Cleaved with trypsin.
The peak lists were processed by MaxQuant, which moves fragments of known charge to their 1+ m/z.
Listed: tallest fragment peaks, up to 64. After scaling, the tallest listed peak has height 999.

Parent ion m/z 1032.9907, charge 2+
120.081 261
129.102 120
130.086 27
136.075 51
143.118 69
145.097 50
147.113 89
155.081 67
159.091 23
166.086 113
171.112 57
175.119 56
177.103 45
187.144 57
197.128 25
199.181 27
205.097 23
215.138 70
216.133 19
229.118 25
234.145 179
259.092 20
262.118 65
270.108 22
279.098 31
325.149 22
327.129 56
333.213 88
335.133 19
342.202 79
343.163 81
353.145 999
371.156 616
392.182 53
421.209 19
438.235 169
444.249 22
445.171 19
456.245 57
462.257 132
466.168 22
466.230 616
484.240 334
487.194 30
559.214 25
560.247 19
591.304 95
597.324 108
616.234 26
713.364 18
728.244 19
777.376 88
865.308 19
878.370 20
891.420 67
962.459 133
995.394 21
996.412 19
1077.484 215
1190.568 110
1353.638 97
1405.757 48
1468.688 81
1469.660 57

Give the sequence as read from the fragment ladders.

The precursor m/z of 1032.9907 at charge 2+ translates to a neutral mass of 2063.967 Da.

y ions in order from the C-terminus, measured from water plus a proton (19.018):
y1 147.113: +128.095 = K
y2 234.145: +87.032 = S
y3 333.213: +99.068 = V
y4 462.257: +129.044 = E
y5 591.304: +129.047 = E
y6 777.376: +186.072 = W
y7 891.420: +114.044 = N
y8 962.459: +71.039 = A
y9 1077.484: +115.025 = D
y10 1190.568: +113.084 = L/I
y11 1353.638: +163.070 = Y
Whole peptide (MH+) minus the last y ion: 711.34 = an unassigned stretch

b ions in order from the N-terminus, measured from a proton (1.007):
b? 270.108: +269.101 = an unassigned stretch
b? 371.156: +101.048 = T
b? 484.240: +113.084 = L/I
b? 597.324: +113.084 = L/I

The complement of y 1353.638 lies 115.02 from b 597.324: D

These singly charged ions give only part of the sequence: [269.101]TLLDYLDANWEEVSK. L stands for leucine or isoleucine, which have the same mass.

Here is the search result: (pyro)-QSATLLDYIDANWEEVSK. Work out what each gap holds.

- (pyro)-QSA: calculated 269.101, observed 269.101
The peptide's calculated mass is 2063.969 Da.

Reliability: secure
Peak assignments: {"y1": 147.113, "y2": 234.145, "y3": 333.213, "y4": 462.257, "y5": 591.304, "y6": 777.376, "y7": 891.420, "y8": 962.459, "y9": 1077.484, "y10": 1190.568, "y11": 1353.638, "b3": 270.108, "b4": 371.156, "b5": 484.240, "b6": 597.324, "y1-H2O": 129.102, "y1-NH3": 130.086, "y2-H2O": 216.133, "y4-H2O": 444.249, "b4-H2O": 353.145, "b5-H2O": 466.230, "a4": 343.163, "a5": 456.245, "internal-TL-CO": 187.144, "internal-TL-H2O": 197.128, "internal-TL": 215.138, "internal-LD": 229.118, "internal-EE": 259.092, "internal-DY": 279.098, "internal-LLD": 342.202, "internal-LDY": 392.182, "internal-WEE": 445.171, "internal-DANW": 487.194, "internal-NWEE": 559.214, "immonium Y": 136.075, "immonium W": 159.091}